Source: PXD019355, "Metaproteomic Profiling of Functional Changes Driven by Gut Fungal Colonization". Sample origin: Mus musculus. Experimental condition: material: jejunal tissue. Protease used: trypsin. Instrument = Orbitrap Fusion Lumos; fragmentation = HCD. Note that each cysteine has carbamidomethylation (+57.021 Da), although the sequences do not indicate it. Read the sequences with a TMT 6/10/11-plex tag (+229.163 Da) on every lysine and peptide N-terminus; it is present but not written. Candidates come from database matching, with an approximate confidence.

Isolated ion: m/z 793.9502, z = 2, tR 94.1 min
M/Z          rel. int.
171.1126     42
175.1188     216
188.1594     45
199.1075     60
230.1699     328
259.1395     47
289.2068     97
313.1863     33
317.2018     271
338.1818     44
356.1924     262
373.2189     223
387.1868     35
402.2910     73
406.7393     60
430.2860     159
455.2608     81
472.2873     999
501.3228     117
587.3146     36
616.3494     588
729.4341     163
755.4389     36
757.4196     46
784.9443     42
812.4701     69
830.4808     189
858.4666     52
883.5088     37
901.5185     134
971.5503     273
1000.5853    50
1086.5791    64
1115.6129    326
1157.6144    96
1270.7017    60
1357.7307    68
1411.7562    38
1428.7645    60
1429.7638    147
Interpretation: SLADLTAVDVPTR
ID confidence: almost certain
Runners-up: none in contention
Elemental formula: C66[13C]4H120N17[15N]O23
Bonds covered: 11 of 12
Protein match: NADH dehydrogenase [ubiquinone] iron-sulfur protein 3, mitochondrial (Ndufs3, Q9DCT2)
Order not shown by the fragments: P11-T12
Peak assignments: 472.29 is y4, 616.35 is b4, 230.17 is cleaved tag, 1115.61 is b9, 971.55 is y9, 317.20 is b1, 356.19 is y3-NH3, 373.22 is y3, 175.12 is y1, 830.48 is b6, 729.43 is b5, 430.29 is b2, 901.52 is b7, 501.32 is b3, 289.21 is a1, 1157.61 is y11, 455.26 is y4-NH3, 402.29 is a2, 812.47 is b6-H2O, 1086.58 is y10, 1270.70 is y12, 199.11 is internal PT, 858.47 is y8, 1000.59 is b8, 259.14 is y2-NH3, 757.42 is y7, 784.94 is parent-H2O(2+), 171.11 is internal AV, 883.51 is b7-H2O, 587.31 is y5, 387.19 is internal TAVD